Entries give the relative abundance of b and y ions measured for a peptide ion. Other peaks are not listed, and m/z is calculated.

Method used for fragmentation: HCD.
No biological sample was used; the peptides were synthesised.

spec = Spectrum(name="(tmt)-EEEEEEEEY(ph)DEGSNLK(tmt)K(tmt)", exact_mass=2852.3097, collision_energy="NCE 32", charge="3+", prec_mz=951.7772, mzs=[359.213,367.270,376.276,423.812,480.834,488.255,524.350,552.861,617.298,617.382,674.895,733.534,746.341,796.410,846.618,860.932,875.383,925.453,960.661,989.974,1004.426,1047.693,1054.495,1104.714,1119.017,1133.468,1183.538,1233.757,1239.528,1248.059,1262.511,1505.541,1620.568,1749.610], intensities=[0.12,0.07,0.20,0.08,0.10,0.10,0.09,0.31,0.05,0.54,0.06,0.05,0.09,0.08,0.02,0.04,0.11,1.00,0.02,0.04,0.09,0.01,0.03,0.04,0.02,0.06,0.02,0.01,0.07,0.03,0.05,0.02,0.06,0.02], assignment=["b1","y2++","y1","y3++","y4++","b2","y5++","y6++","b3","y7++","y8++","y2","b4","y9++","y3","y10++","b5","y11++","y4","y12++","b6","y5","y13++","y6","y14++","b7","y15++","y7","b16++","y16++","b8","b9","b10","b11"])

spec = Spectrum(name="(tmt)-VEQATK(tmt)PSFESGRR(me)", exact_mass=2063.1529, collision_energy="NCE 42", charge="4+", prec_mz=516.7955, mzs=[189.135,201.632,245.148,309.670,329.239,383.204,402.257,436.252,458.281,469.935,475.246,489.289,493.614,536.300,558.345,579.314,586.340,618.332,626.016,650.387,653.875,657.377,704.399,723.922,739.917,758.425,765.400,788.443,803.947,831.959,852.432,868.468,949.485], intensities=[1.00,0.06,0.79,0.06,0.35,0.07,0.06,0.03,0.61,0.05,0.37,0.17,0.03,0.09,0.69,0.13,0.52,0.10,0.06,0.10,0.08,0.30,0.08,0.06,0.07,0.20,0.06,0.09,0.06,0.06,0.06,0.09,0.16], assignment=["y1","y3++","y4++","y5++","b1","y6++","y3","y9+++","b2","y10+++","y8++","y4","y11+++","y12+++","b6++","y13+++","b3","y5","b13+++","b8++","y9++","b4","y10++","b9++","y11++","b5","y6","b10++","y12++","b11++","y7","y13++","y8"])

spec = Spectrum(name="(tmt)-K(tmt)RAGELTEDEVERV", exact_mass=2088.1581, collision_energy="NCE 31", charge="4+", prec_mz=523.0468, mzs=[118.086,251.653,274.187,334.215,371.910,403.230,405.592,448.606,486.949,500.819,502.298,529.963,557.361,562.986,607.885,631.341,672.406,729.919,746.368,794.441,875.411,976.458], intensities=[0.03,0.04,0.10,0.15,0.08,0.43,0.37,0.66,1.00,0.15,0.53,0.56,0.13,0.06,0.25,0.28,0.20,0.30,0.46,0.24,0.16,0.04], assignment=["y1","y4++","y2","b5+++","b6+++","y3","b7+++","b8+++","b9+++","b5++","y4","b10+++","b6++","b11+++","b7++","y5","b8++","b9++","y6","b10++","y7","y8"])

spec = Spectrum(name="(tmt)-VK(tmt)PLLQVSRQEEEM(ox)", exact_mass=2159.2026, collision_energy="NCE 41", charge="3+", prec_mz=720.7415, mzs=[166.053,295.096,329.239,343.752,392.278,448.820,505.362,569.392,618.926,662.442,686.497,740.492,804.522,869.043,896.633,916.493,924.373,933.564,998.086,1009.717,1023.441,1137.776,1151.500], intensities=[0.30,0.02,0.66,1.00,0.16,0.94,0.62,0.89,0.27,0.16,0.17,0.09,0.01,0.04,0.05,0.01,0.02,0.06,0.01,0.06,0.02,0.03,0.01], assignment=["y1","y2","b1","b2++","b3++","b4++","b5++","b6++","b7++","b8++","b2","b9++","b10++","b11++","b4","y13++","y7","b12++","b13++","b5","y8","b6","y9"])

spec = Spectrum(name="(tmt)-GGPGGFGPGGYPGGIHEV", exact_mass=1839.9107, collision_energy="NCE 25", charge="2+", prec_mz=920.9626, mzs=[287.192,344.213,384.188,497.272,498.287,554.293,555.309,611.315,702.377,708.367,759.399,797.902,862.423,871.431,913.473,928.452,970.494,1082.526,1133.558,1139.548,1230.610,1286.616,1287.632,1343.638,1344.653,1457.737], intensities=[0.03,0.06,0.62,0.04,0.03,0.06,0.05,0.03,0.14,0.69,0.12,0.83,1.00,0.20,0.05,0.03,0.10,0.04,0.52,0.06,0.01,0.02,0.03,0.01,0.06,0.20], assignment=["b1","b2","y3","y4","b4","y5","b5","y6","b6","y7","b7","b16++","b17++","y8","b9","y9","b10","y11","b11","y12","b12","y13","b13","y14","b14","b15"])

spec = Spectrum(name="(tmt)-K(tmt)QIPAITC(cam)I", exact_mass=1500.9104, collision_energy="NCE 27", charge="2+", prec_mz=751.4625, mzs=[292.133,393.180,463.315,498.834,506.264,555.376,587.428,605.900,674.354,685.915,715.487,787.438,828.571,996.661,1109.745,1210.792], intensities=[0.43,0.35,0.05,0.47,0.04,1.00,0.07,0.91,0.38,0.69,0.09,0.02,0.42,0.08,0.21,0.12], assignment=["y2","y3","b4++","b5++","y4","b6++","b1","b7++","y6","b8++","b2","y7","b3","b5","b6","b7"])

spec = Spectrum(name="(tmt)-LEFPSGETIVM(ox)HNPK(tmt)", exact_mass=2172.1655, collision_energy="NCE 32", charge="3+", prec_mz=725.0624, mzs=[343.254,362.719,376.276,436.237,472.297,473.328,485.771,587.371,592.837,619.365,716.418,724.430,777.911,793.908,803.450,850.929,851.445,860.472,871.466,970.534,989.514,1090.562,1203.646,1302.714,1449.750], intensities=[0.05,0.18,0.13,0.08,0.08,0.92,0.08,0.33,0.05,0.18,0.03,1.00,0.05,0.05,0.05,0.21,0.18,0.05,0.10,0.05,0.13,0.23,0.15,0.13,0.08], assignment=["b1","y4++","y1","y5++","b2","y2","y6++","y3","y8++","b3","b4","y4","y12++","b12++","b5","b13++","y13++","b6","y5","y6","b7","b8","b9","b10","b11"])

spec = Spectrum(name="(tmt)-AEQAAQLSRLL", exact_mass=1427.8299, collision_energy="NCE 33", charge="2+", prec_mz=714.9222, mzs=[245.186,301.207,401.287,430.250,488.319,558.308,592.833,601.403,629.346,649.375,700.383,729.462,800.499,828.441,871.536,941.525,999.595,1028.557,1128.637], intensities=[0.10,0.30,0.04,0.35,0.08,0.18,1.00,0.07,0.24,0.38,0.27,0.06,0.13,0.31,0.13,0.09,0.17,0.06,0.16], assignment=["y2","b1","y3","b2","y4","b3","b9++","y5","b4","b10++","b5","y6","y7","b6","y8","b7","y9","b8","y10"])

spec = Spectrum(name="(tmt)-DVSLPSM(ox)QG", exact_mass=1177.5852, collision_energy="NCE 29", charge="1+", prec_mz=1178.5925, mzs=[345.197,351.133,438.165,444.266,531.298,535.218,644.382,648.302,741.434,828.466,975.502,1103.560], intensities=[0.10,0.03,0.01,0.17,0.36,0.30,1.00,0.05,0.04,0.07,0.04,0.04], assignment=["b1","y3","y4","b2","b3","y5","b4","y6","b5","b6","b7","b8"])

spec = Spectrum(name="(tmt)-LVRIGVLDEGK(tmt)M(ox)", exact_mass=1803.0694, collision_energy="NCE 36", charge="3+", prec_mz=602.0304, mzs=[166.053,290.670,299.716,343.254,355.191,356.258,384.768,412.705,434.303,442.323,469.247,490.845,523.311,548.358,598.424,612.879,641.390,709.375,711.508,768.529,820.019,824.402,867.598,937.486,980.682,1095.709], intensities=[0.11,0.01,0.06,0.10,0.01,0.05,0.20,0.01,0.33,0.02,0.01,0.23,0.04,1.00,0.04,0.20,0.06,0.11,0.04,0.11,0.02,0.09,0.17,0.04,0.02,0.06], assignment=["y1","y3++","b3++","b1","y4++","b4++","b5++","y5++","b6++","b2","y6++","b7++","y2","b8++","b3","b9++","b10++","y4","b4","b5","b11++","y5","b6","y6","b7","b8"])

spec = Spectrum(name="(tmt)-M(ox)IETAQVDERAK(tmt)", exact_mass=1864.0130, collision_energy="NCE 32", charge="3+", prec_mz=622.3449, mzs=[302.211,366.732,447.313,573.327,623.851,744.915,1133.571], intensities=[0.08,1.00,0.04,0.04,0.04,0.08,0.08], assignment=["y3++","y4++","y2","y8++","y9++","y11++","b8"])

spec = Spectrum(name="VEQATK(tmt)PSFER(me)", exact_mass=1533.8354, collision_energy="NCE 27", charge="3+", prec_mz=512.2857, mzs=[189.135,229.118,325.169,357.177,428.214,443.763,503.798,554.322,589.840,649.330,653.869,718.391], intensities=[0.07,0.28,0.05,0.11,0.04,0.09,0.19,0.37,0.59,1.00,0.87,0.20], assignment=["y1","b2","y5++","b3","b4","b6++","y6++","y7++","y8++","y5","y9++","y10++"])

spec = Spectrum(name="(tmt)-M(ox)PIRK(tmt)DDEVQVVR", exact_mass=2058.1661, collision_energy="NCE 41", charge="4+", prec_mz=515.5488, mzs=[175.119,274.187,373.256,377.206,405.914,444.257,487.271,491.618,501.314,520.294,561.663,562.980,587.342,600.383,658.872,729.425,843.966,844.452,959.479], intensities=[1.00,0.32,0.21,0.12,0.13,0.15,0.11,0.02,0.41,0.07,0.54,0.12,0.04,0.33,0.11,0.67,0.05,0.39,0.04], assignment=["y1","y2","y3","b1","b6+++","b7+++","b8+++","y10+++","y4","b9+++","y12+++","b10+++","b3","y5","y9++","y6","b10++","y7","y8"])